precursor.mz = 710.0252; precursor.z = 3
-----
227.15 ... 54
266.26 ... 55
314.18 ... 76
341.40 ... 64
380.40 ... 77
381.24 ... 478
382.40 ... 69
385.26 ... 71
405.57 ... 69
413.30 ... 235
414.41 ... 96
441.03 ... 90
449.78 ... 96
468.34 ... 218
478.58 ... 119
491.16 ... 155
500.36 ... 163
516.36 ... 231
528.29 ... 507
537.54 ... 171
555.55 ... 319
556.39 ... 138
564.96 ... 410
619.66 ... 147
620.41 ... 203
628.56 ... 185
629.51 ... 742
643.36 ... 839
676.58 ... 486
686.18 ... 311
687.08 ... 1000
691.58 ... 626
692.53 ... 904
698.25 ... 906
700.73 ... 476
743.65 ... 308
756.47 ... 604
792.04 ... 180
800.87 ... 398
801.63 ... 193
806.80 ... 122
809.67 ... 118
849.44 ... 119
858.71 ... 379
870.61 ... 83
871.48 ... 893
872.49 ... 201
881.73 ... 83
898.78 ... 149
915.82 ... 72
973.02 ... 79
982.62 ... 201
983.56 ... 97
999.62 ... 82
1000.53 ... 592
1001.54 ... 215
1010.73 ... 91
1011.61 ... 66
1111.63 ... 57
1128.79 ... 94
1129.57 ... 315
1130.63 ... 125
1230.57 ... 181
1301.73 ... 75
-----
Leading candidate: VNR[+10.0083]K[+8.0142]PITATEEDLDDNNR[+10.0083]
Estimated confidence: firm, 99%
Calculated monoisotopic mass: 2127.0551 Da
Share of listed intensity explained: 59%
Bond coverage: 12 of 17
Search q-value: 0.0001
Protein: Ribosomal RNA small subunit methyltransferase H (rsmH, A6QG79)
Residues: 281-298
Peak assignments:
* 687.08 = b12++
* 871.48 = y7
* 643.36 = y5
* 629.51 = b11++
* 756.47 = y6
* 1000.53 = y8
* 528.29 = y4
* 564.96 = b10++
* 800.87 = b14++
* 858.71 = b15++
* 1129.57 = y9
* 743.65 = b13++
* 413.30 = y3
* 516.36 = b4
* 1001.54 = y8 M+1
* 620.41 = b11-H2O++
* 982.62 = b9-NH3 or y8-H2O
* 872.49 = y7 M+1
* 1230.57 = y10
* 792.04 = b14-H2O++
* 500.36 = b9++
* 898.78 = b8
* 1130.63 = y9 M+1
* 806.80 = y14++
* 849.44 = b15-H2O++
* 809.67 = b7-H2O
* 449.78 = b8++
* 1128.79 = b10
* 870.61 = a8
* 999.62 = b9
* 380.40 = b3
* 1301.73 = y11
* 915.82 = b16++

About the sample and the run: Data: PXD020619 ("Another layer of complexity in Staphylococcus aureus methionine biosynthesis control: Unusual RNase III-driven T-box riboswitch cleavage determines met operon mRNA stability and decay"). Sample organism: Staphylococcus aureus subsp. aureus str. Newman. Conditions of this sample: strain: Newman; material: cells; medium: chemically defined medium without methionine; treatment: methionine addition after methionine deprivation; dose: 10 mM methionine. Enzyme: trypsin. Fragment m/z values are accurate only to about 0.5.